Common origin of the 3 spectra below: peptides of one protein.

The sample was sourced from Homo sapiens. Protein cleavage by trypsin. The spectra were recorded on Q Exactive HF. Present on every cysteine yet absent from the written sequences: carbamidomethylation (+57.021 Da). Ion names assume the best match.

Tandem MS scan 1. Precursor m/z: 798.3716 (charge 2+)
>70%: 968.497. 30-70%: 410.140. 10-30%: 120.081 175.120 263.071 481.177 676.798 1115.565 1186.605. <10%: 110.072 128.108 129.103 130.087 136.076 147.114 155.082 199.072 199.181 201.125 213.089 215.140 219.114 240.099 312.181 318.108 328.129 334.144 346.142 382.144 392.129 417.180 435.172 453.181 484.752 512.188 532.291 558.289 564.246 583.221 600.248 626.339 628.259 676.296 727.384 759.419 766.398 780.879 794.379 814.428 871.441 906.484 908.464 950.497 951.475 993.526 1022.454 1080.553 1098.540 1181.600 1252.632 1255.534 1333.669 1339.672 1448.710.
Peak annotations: imm(H) = 110.072; imm(F) = 120.081; int PG = 155.082; y1 = 175.120; b2-CH4SO = 199.072; int SL = 201.125; int FA = 219.114; b2 = 263.071; y2 = 312.181; int DFA = 334.144; b3-CH4SO = 346.142; a3 = 382.144; b3-H2O = 392.129; b3 = 410.140; b4-CH4SO = 417.180; a4 = 453.181; b4 = 481.177; y9²⁺ = 484.752; y10²⁺ = 558.289; b5-CH4SO = 564.246; y5 = 626.339; y6 = 727.384; y7 = 814.428; y8 = 871.441; y9-H2O = 950.497; y9-NH3 = 951.475; y9 = 968.497; y10-NH3 = 1098.540; y10 = 1115.565; y11 = 1186.605; y12 = 1333.669; y13 = 1448.710
Proposed peptide: M(ox)DFAFPGSTNSLHR
Chance of being right: 0.99

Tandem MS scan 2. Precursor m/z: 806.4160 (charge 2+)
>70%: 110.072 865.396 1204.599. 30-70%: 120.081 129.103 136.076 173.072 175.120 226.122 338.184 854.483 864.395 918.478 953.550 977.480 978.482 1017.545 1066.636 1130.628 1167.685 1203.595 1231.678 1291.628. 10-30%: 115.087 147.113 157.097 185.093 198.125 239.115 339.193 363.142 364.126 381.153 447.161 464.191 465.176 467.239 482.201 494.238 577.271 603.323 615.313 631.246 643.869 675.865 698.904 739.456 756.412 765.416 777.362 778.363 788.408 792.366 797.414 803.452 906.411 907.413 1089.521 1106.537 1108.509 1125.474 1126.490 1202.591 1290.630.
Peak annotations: imm(H) = 110.072; y1 = 175.120; b3-H2O = 363.142; b3-NH3 = 364.126; b3 = 381.153; b4-H2O = 464.191; b4-NH3 = 465.176; b4 = 482.201; b5-H2O = 577.271; y5 = 603.323; y12-H2O²⁺ = 675.865; b7-NH3 = 792.366; p-H2O²⁺ = 797.414; y7 = 803.452; y8-CH4SO = 854.483; y8 = 918.478; y9-CH4SO = 953.550; y9 = 1017.545; y10-CH4SO = 1066.636; y10 = 1130.628; y11-CH4SO = 1167.685; y11 = 1231.678
Proposed peptide: QDHTIVDTVLM(ox)APR
Chance of being right: 0.99

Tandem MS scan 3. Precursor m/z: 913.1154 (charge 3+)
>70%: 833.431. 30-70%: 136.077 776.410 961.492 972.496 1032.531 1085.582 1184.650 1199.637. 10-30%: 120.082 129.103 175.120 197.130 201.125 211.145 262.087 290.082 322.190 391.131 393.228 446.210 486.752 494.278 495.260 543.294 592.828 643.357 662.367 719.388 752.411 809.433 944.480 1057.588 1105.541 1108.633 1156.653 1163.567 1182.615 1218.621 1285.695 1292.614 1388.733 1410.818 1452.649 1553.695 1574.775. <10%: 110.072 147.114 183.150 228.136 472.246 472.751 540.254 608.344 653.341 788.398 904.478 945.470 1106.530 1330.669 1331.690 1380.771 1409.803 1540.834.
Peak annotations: imm(F) = 120.082; imm(Y) = 136.077; y1 = 175.120; int VT = 201.125; int TC = 262.087; int CE = 290.082; y2 = 322.190; int TCE = 391.131; y3 = 393.228; y10-H2O²⁺ = 472.246; y10-H2O²⁺ 13C = 472.751; b9²⁺ = 486.752; y4 = 494.278; b5 = 540.254; b10²⁺ = 543.294; b11²⁺ = 592.828; b12²⁺ = 643.357; b6 = 653.341; y6 = 662.367; y7 = 719.388; b7 = 752.411; y8 = 776.410; b8 = 809.433; y9 = 833.431; y10 = 961.492; b9 = 972.496; y11 = 1032.531; a10 = 1057.588; b10 = 1085.582; a11 = 1156.653; y12 = 1163.567; b11 = 1184.650; b12 = 1285.695; y13 = 1292.614; y14 = 1452.649; y15 = 1553.695; b14 = 1574.775
Proposed peptide: RPNGDIVGYLVTCEMAQGGGPATAFR
Chance of being right: 0.99

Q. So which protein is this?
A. Integrin beta-4 (ITGB4, P16144).